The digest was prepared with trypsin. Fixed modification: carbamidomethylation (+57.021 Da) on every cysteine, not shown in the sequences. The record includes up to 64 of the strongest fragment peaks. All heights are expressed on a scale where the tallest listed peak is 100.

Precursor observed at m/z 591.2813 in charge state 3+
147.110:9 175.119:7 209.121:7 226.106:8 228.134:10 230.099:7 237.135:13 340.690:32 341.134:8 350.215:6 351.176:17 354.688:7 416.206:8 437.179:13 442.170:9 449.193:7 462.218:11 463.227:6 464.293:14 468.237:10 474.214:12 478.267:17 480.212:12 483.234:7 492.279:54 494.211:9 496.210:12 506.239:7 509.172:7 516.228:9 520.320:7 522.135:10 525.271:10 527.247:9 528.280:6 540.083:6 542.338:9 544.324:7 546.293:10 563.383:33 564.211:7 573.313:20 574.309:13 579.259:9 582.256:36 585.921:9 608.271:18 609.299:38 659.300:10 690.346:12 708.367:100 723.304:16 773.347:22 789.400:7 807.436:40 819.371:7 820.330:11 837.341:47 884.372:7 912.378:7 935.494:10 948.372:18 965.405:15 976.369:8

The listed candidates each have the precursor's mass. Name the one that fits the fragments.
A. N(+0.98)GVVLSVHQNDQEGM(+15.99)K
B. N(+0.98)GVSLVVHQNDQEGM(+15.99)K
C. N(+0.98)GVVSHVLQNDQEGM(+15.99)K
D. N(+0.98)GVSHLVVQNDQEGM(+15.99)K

D; N(+0.98)GVSHLVVQNDQEGM(+15.99)K. Series b and y, matched ions: 10 for A, 10 for B, 10 for C and 13 for D.

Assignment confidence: probable
Peak annotations:
* 147.110 = y1+
* 228.134 = int. VQ
* 354.688 = b7++
* 480.212 = y4+
* 496.210 = b5+
* 525.271 = b10++
* 608.271 = y5+
* 609.299 = b6+
* 659.300 = y6-CH4SO+
* 708.367 = b7+
* 723.304 = y6+
* 773.347 = y7-CH4SO+
* 807.436 = b8+
* 837.341 = y7+
* 935.494 = b9+
* 948.372 = y8-NH3+
* 965.405 = y8+